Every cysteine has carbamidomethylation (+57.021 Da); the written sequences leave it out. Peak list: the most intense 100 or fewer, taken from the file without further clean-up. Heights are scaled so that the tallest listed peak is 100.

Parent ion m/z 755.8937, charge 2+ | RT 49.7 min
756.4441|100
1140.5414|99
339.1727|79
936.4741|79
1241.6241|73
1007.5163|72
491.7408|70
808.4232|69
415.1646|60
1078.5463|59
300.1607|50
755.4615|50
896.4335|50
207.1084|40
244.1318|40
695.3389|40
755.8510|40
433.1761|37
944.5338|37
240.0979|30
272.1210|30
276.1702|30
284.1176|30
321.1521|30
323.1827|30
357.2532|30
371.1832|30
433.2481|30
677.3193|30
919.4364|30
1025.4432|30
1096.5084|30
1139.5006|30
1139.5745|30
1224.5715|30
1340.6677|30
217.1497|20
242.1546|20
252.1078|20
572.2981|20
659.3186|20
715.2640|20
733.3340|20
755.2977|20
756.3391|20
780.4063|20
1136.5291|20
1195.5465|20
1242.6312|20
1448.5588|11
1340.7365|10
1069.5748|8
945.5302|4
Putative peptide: VAVYAAQLEQYQK (99%)
Modifications: none; Chemical formula: C69H107N17O21; Monoisotopic mass: 1509.7827 Da; Precursor mass error: -6.5 ppm; Intensity explained: 29%; Bonds covered: 7 of 12; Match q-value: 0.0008; Precursor neutral mass: 1509.773 Da; Stretches of unproven order: V1-A2, E9-K13
Annotated peaks:
b4	433.2481
y5-H2O	677.3193
y5	695.3389
y6	808.4232
y7-NH3	919.4364
y7	936.4741
y8	1007.5163
y9	1078.5463
y10-NH3	1224.5715
y10	1241.6241
y10 13C	1242.6312
y11	1340.6677

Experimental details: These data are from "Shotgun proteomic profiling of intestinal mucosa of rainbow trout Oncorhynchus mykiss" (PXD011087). Source organism: Oncorhynchus mykiss. Posterior intestinal mucosa scraped, pooled from 3 fish, lysed in urea/thiourea/CHAPS buffer, FASP digestion with trypsin/Lys-C, iRT peptides spiked; microflow C18 LC on TripleTOF 5600+, information-dependent acquisition (Top-40) for library, SWATH for quantification. Sample conditions: material: posterior intestinal mucosa; treatment: Yersinia ruckeri biotype 1 (CSF007-82) bath exposure; time: 3 days post exposure; extract: FASP tryptic digest. Digestion enzyme: trypsin. The instrument used was TripleTOF 5600.